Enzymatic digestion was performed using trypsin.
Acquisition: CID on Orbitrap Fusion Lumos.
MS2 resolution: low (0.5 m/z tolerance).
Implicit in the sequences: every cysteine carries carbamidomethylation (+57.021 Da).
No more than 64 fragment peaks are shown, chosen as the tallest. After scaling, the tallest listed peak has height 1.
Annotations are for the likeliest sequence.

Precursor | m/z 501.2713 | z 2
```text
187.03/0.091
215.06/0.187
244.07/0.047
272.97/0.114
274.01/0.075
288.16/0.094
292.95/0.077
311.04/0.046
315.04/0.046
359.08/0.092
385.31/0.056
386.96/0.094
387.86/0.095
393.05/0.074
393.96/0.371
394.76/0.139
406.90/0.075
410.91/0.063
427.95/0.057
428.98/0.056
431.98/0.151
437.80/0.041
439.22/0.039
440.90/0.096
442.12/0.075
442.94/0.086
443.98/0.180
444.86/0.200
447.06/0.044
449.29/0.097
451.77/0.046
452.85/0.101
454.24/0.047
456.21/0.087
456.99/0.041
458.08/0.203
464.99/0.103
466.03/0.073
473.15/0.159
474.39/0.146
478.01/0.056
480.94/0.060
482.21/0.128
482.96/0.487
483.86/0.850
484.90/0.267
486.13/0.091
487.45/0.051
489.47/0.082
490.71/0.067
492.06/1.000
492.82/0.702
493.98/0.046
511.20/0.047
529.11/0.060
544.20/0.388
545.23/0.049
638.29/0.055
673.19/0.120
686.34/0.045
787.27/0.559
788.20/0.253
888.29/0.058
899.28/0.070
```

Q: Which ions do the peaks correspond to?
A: 187.03 (a2), 215.06 (b2), 288.16 (y2), 311.04 (b3-H2O), 359.08 (y3), 393.96 (y7++), 444.86 (y8++), 458.08 (b4), 473.15 (y4), 492.06 (parent-H2O++), 511.20 (b5-H2O), 529.11 (b5), 544.20 (y5), 545.23 (y5 isotope), 673.19 (y6), 787.27 (y7), 788.20 (y7 isotope), 888.29 (y8)

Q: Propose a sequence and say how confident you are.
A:
  LTNEANALR [99%]